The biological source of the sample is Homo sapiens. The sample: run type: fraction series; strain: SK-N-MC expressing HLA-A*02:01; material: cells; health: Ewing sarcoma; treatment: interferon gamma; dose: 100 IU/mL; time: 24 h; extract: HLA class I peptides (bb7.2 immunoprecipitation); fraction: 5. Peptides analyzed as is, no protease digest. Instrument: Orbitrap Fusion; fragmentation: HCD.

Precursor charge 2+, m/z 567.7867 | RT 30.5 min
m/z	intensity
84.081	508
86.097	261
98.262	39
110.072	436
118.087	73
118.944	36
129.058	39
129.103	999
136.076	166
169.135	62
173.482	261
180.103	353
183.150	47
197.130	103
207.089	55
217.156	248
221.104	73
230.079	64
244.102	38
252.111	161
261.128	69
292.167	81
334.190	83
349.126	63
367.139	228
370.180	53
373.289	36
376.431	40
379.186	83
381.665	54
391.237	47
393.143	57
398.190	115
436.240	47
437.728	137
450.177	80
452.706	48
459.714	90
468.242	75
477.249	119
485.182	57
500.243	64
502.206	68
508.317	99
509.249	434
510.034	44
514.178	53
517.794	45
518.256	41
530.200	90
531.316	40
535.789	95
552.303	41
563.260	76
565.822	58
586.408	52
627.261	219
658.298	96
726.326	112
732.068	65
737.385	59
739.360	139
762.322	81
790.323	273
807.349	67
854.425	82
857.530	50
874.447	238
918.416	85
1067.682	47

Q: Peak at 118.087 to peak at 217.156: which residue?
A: Subtraction gives 99.069, which matches the residue mass of valine (V) (99.068).

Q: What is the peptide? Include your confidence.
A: LM[Oxidation]HNDYKVV
Est. probability: 0.99

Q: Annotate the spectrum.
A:
118.09	y1
217.16	y2
508.32	y4
737.39	y6
874.45	y7
437.73	y7²⁺
261.13	b2
398.19	b3
627.26	b5
790.32	b6
918.42	b7
459.71	b7²⁺
509.25	b8²⁺
197.13	b2-CH4SO
334.19	b3-CH4SO
563.26	b5-CH4SO
726.33	b6-CH4SO
854.43	b7-CH4SO
500.24	b8-H2O²⁺
535.79	precursor-CH4SO²⁺
367.14	int(HND)
391.24	int(YKV)
393.14	int(NDY)
514.18	int(M[Oxidation]HND)
530.20	int(HNDY)
84.08	imm K-NH3
86.10	imm L/I
110.07	imm H
136.08	imm Y

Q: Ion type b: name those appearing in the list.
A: b2, b3, b5, b6, b7 and b8.

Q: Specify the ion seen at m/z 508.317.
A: Ion y4 is the peak at m/z 508.317: the last 4 residues (YKVV), charge 1+.

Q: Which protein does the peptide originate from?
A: Importin subunit alpha-5 (KPNA1, P52294), residues 305 to 313; the same sequence is also encoded elsewhere (other genes: 1).

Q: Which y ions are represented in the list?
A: y1, y2, y4, y6 and y7.